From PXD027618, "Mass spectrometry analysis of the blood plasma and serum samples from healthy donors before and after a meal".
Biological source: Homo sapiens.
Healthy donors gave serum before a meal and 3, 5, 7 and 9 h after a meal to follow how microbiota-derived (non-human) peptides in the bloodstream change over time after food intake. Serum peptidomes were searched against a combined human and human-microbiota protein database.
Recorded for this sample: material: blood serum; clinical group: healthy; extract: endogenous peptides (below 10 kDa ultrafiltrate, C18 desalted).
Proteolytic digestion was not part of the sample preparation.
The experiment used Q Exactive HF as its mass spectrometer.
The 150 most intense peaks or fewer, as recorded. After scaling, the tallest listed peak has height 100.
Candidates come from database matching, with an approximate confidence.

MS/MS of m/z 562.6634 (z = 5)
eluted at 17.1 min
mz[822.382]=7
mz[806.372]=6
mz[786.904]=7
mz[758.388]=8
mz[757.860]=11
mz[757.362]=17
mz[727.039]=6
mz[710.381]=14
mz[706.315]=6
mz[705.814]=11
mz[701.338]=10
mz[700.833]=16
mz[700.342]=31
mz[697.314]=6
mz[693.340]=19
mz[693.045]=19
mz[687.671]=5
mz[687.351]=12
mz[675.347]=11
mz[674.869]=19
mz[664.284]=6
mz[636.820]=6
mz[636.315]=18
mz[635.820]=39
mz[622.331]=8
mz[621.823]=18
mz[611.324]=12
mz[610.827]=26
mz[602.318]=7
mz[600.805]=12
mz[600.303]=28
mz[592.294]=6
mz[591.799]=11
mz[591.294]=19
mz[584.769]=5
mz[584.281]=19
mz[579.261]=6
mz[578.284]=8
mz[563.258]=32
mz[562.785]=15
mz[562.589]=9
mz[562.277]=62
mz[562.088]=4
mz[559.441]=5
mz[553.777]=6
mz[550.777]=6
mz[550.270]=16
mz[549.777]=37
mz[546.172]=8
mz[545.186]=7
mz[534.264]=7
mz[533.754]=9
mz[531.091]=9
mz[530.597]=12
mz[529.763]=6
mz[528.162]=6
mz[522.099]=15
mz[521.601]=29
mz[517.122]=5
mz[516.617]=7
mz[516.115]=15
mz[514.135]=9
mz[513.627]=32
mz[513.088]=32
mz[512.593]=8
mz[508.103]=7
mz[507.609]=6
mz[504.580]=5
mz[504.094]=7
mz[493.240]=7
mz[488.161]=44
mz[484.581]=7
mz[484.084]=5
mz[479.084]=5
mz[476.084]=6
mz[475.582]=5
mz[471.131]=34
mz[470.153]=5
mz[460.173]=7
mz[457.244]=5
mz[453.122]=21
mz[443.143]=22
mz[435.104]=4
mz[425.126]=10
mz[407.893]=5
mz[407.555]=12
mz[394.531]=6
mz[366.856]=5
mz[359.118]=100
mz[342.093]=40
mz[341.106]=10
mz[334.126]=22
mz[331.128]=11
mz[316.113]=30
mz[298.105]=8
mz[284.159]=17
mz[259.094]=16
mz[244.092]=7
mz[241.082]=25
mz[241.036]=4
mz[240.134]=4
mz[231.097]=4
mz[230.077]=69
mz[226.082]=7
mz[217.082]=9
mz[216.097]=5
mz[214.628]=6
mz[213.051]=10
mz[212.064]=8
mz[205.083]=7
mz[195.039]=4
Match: LPSRRMQNDTAENETTEKEEKSES
Conf.: probable
Alternative assignments: -
Calculated mass: 2808.2832 Da
Share of listed intensity explained: 18%
Bond coverage: 7 of 23
Protein: Caldesmon (CALD1, Q05682)
Taxon: Homo sapiens
Observed mass: 2808.281 Da
Stretches of unproven order: L1-D9, E14-T15, T16-E19, E20-S24
Explained peaks:
m/z 217.082: y(2)-H2O
m/z 366.856: b(9)(3+)
m/z 533.754: y(9)(2+)
m/z 549.777: b(9)(2+)
m/z 579.261: y(5)
m/z 591.294: b(10)-H2O(2+)
m/z 591.799: b(10)-H2O(2+) iso1
m/z 600.303: b(10)(2+)
m/z 600.805: b(10)(2+) iso1
m/z 635.820: b(11)(2+)
m/z 636.315: b(11)(2+) iso1
m/z 636.820: b(11)(2+) iso2
m/z 700.342: b(12)(2+)
m/z 705.814: y(12)(2+)
m/z 706.315: y(12)(2+) iso1
m/z 757.362: b(13)(2+)
m/z 757.860: b(13)(2+) iso1